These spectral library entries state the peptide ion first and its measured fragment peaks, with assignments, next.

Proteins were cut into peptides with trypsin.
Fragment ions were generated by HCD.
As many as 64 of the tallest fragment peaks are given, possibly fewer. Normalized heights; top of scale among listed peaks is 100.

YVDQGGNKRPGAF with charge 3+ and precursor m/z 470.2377
101.0703=3 Q immonium
120.0799=10 F immonium
129.1011=11
130.0856=5
133.0597=11
136.0747=100 Y immonium
147.0436=5
147.1119=6
166.0854=7 y1
173.1276=3
175.1182=7
178.2458=3
178.2617=5
189.0851=3
190.1215=3
201.1225=3
207.1130=5
218.1158=4
218.1503=6
221.1042=3
221.1277=8
226.0812=3
226.1173=7 int. PGA
227.0659=4
235.1430=79 a2
244.0914=11 int. DQ
244.1661=6
247.1069=4
263.1391=9 b2
301.1120=5 int. DQG
391.1971=17 y4
452.2420=21 y9++
461.2381=3
491.2452=4
500.2521=8
500.7440=5
507.2652=24
507.7604=40 y10-NH3++
516.2711=25 y10++
521.2587=3
524.3101=4
533.3040=4
534.2723=5
534.7776=6
547.2970=13 y5
556.2635=4
557.2836=4
565.2733=15 y11-NH3++
573.7850=96 y11++
575.3085=8
614.8138=4
623.3191=58 y12++
646.3533=6
669.3157=4
670.3733=3
675.3880=7 y6
680.3668=4
727.5776=3
756.3768=9
789.4263=6 y7
846.4543=9 y8
855.4374=5
886.4589=4 y9-NH3
903.4753=38 y9
Assignment confidence: near certain

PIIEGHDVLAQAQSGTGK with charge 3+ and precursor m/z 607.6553
110.0717=4 H immonium
119.5721=5
120.0798=6
129.1017=7 y1-H2O
136.0745=13
140.3186=6
147.1122=9 y1
178.2523=15
183.1482=59 a2
200.1021=11 int. AQ
201.1225=8
204.1336=11 y2
211.1439=34 b2
234.1424=9
310.1825=8
337.1651=9
362.2100=10
381.6931=100 b7++
381.8013=8
417.2302=27
417.7245=7
431.2262=60 b8++
432.2443=7
449.2332=28 y5
473.7782=15
487.7691=12 b9++
488.2623=8
500.7947=15
510.2463=8
523.2902=11 b10++
531.8058=9
552.2441=18
560.2606=11 y6-NH3
577.2817=15
588.3126=8
590.2936=9
597.8256=8
623.3140=12
648.3324=45 y7
649.3498=13
651.3142=20
702.3987=9
759.3646=20 y8-NH3
762.3738=27 b7
763.3925=10
776.3876=25 y8
777.4086=14
805.8992=21 y16++
806.4198=19
830.3898=10 y9-NH3
847.4251=51 y9
861.4484=28 b8
920.5341=12
925.5654=9
960.5081=31 y10
974.5333=10 b9
978.4713=10
979.5109=14
1045.5459=15
1066.5071=11
1174.6014=18 y12
Assignment confidence: near certain